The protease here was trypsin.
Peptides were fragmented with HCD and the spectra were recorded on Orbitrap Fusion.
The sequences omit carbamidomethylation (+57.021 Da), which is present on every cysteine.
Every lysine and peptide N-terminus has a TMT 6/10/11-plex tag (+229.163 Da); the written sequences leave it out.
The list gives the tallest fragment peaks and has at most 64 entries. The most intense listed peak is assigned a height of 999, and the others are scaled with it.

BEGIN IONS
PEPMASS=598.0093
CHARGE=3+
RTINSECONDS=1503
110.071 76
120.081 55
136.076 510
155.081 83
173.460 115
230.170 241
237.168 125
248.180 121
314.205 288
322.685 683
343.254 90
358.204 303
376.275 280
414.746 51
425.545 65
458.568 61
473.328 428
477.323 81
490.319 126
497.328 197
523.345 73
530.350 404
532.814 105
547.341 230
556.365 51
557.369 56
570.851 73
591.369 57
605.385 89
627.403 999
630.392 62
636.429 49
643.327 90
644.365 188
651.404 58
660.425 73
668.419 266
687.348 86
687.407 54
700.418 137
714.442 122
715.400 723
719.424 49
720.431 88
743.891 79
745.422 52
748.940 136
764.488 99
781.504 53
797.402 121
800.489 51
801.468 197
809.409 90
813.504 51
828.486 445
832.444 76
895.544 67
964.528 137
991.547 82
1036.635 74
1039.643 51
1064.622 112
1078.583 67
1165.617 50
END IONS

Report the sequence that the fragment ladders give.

Precursor: m/z 598.0093; charge: 3+; neutral mass: 1791.006 Da.

y series from the C-terminal end, starting value H2O + H+ (19.018):
y1 376.275: +357.257 = K(+229.16)
y2 473.328: +97.053 = P
y3 530.350: +57.022 = G
y4 627.403: +97.053 = P
y6 801.468: +174.065 = a mass that would fit S + S
y7 964.528: +163.060 = Y
How far from the last y ion to MH+? 827.49 = residues left unassigned

b series from the N-terminal end, starting value H+ (1.007):
b 497.328: +496.321 = residues left unassigned
b 644.365: +147.037 = M(+15.99)
b 715.400: +71.035 = A
b 828.486: +113.086 = L/I
b 991.547: +163.061 = Y
b 1078.583: +87.036 = S
b 1165.617: +87.034 = S

Together the steps give {496.321}M[Oxidation]ALYSSPGPK, with each open stretch written as its mass. L stands for leucine or isoleucine, which have the same mass.

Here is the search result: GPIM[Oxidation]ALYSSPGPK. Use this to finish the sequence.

[TMT6plex]-GPI accounts for the 496.321 gap (calc. 496.321).
The peptide's calculated mass is 1791.001 Da.

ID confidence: confident
Peak identities: 136.076 Imm-Y, 155.081 internal PG, 230.170 tag ion, 237.168 y2²⁺, 314.205 y4²⁺, 376.275 y1, 473.328 y2, 497.328 b3, 530.350 y3, 627.403 y4, 644.365 b4, 651.404 b5-CH4SO, 687.407 a5, 715.400 b5, 764.488 b6-CH4SO, 800.489 a6, 801.468 y6, 828.486 b6, 964.528 y7, 991.547 b7, 1078.583 b8, 1165.617 b9
Probable second peptide in the scan: LPLDINPVVHPHGHIFK [z=4] - 523.345 y2, 636.429 y3, 668.419 b4, 781.504 b5, 895.544 b6, 1064.622 y7